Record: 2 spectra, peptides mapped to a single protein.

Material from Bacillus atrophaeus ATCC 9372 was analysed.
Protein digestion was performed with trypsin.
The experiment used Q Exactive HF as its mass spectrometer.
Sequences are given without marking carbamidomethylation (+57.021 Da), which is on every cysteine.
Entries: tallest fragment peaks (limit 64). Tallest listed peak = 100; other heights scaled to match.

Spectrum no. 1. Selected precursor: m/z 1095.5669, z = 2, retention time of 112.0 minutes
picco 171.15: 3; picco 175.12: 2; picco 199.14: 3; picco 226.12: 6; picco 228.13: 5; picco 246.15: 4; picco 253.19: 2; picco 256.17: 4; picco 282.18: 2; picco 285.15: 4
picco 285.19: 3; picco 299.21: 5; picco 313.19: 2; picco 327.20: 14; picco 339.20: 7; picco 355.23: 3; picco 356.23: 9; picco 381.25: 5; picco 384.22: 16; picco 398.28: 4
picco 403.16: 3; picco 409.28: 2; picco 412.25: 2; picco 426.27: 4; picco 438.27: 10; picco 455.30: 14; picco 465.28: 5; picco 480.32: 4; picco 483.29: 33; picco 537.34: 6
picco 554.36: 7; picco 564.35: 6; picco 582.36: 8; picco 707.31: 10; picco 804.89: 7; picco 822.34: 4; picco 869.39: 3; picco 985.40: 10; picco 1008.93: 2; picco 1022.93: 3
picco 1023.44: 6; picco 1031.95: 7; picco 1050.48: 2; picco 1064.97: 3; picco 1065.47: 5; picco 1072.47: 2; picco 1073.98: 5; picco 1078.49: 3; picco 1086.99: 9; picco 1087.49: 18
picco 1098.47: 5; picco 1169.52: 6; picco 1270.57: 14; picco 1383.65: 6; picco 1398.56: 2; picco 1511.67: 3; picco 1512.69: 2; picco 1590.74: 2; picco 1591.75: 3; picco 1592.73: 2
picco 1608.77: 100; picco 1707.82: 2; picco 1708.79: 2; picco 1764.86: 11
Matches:
  VVAGVGVPQITAIYDCATEAR	high, 98%
Annotated peaks: 175.12 y(1), 246.15 y(2), 707.31 y(6), 822.34 y(7), 985.40 y(8), 1169.52 y(10), 1270.57 y(11), 1383.65 y(12), 1608.77 y(14), 804.89 y(14)++, 1707.82 y(15), 1764.86 y(16), 199.14 b(2), 327.20 b(4), 426.27 b(5), 483.29 b(6), 582.36 b(7), 1590.74 y(14)-H2O, 1591.75 y(14)-NH3, 465.28 b(6)-H2O, 564.35 b(7)-H2O, 171.15 a(2), 299.21 a(4), 398.28 a(5), 455.30 a(6), 554.36 a(7), 226.12 int(PQ), 228.13 int(VAG), 256.17 int(VGV), 285.15 int(AGVG), 313.19 int(GVGV), 339.20 int(PQI), 438.27 int(VPQI)

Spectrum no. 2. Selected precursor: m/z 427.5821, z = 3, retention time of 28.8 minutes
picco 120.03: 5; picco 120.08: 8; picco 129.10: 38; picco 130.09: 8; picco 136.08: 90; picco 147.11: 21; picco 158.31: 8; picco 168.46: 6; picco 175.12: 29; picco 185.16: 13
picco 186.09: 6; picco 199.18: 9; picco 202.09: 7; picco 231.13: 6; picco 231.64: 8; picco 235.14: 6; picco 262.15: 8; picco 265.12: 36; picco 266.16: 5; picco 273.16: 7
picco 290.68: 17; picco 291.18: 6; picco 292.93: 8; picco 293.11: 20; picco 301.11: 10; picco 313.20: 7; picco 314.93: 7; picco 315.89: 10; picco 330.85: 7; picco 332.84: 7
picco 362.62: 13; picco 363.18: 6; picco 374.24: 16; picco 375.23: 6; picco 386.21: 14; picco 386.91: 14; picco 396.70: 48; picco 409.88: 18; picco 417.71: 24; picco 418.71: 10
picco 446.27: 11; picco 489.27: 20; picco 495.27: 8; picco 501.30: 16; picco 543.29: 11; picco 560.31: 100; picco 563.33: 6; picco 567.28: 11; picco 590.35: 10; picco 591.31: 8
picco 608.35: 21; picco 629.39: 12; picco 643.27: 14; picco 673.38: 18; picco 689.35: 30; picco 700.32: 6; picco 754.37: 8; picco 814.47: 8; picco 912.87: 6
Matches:
  KHGATIIADGGIK	high, 99%
Annotated peaks: 147.11 y(1), 374.24 y(4), 489.27 y(5), 560.31 y(6), 673.38 y(7), 266.16 b(2), 495.27 b(5), 608.35 b(6), 129.10 y(1)-H2O, 130.09 y(1)-NH3, 590.35 b(6)-H2O, 301.11 int(ADGG)

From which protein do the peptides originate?
Inosine-5'-monophosphate dehydrogenase (guaB, A0ABM5M3C1).

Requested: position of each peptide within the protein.
VVAGVGVPQITAIYDCATEAR (312-332), KHGATIIADGGIK (333-345).

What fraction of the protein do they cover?
Sequence coverage: 34/488 residues, 7%.